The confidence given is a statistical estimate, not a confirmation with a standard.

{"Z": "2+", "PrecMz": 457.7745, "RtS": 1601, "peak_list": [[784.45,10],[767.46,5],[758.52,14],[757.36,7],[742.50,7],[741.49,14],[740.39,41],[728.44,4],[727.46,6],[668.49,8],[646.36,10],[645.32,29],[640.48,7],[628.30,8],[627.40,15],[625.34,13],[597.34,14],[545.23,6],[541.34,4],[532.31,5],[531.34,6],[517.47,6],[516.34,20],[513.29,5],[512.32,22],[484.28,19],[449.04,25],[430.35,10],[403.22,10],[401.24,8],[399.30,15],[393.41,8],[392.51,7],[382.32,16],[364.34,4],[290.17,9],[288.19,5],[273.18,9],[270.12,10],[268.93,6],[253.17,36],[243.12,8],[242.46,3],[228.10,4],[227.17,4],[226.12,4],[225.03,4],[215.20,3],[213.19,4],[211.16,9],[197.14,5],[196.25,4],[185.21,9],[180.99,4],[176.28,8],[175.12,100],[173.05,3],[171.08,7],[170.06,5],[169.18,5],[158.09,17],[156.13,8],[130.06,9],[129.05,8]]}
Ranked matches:
* LRELIDR: 98%
PTMs: none
Monoisotopic mass: 913.5345 Da
Mass error: -0.1 ppm
Intensity explained: 60%
Backbone bonds with an ion: 6 of 6
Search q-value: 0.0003
Residues whose order the peaks leave open: none
Marked peaks: 175.12 y1+, 740.39 b6+, 253.17 b2-NH3+, 645.32 y5+, 449.04 precursor-H2O++, 512.32 b4+, 516.34 y4+, 484.28 a4+, 158.09 y1-NH3+, 399.30 b3+, 741.49 b6+ 13C, 625.34 b5+, 784.45 y6-NH3+, 270.12 b2+, 646.36 y5+ 13C, 403.22 y3+, 273.18 y2-NH3+, 290.17 y2+, 401.24 y6++, 517.47 y4+ 13C, 513.29 b4+ 13C

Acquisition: Sample from Mycolicibacterium smegmatis. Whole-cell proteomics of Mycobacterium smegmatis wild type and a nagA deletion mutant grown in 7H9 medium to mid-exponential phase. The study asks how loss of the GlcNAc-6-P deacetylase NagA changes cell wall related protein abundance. The proteins were cleaved with trypsin. The instrument was Orbitrap Fusion. Fragment masses are of low resolution, good to about 0.5 m/z.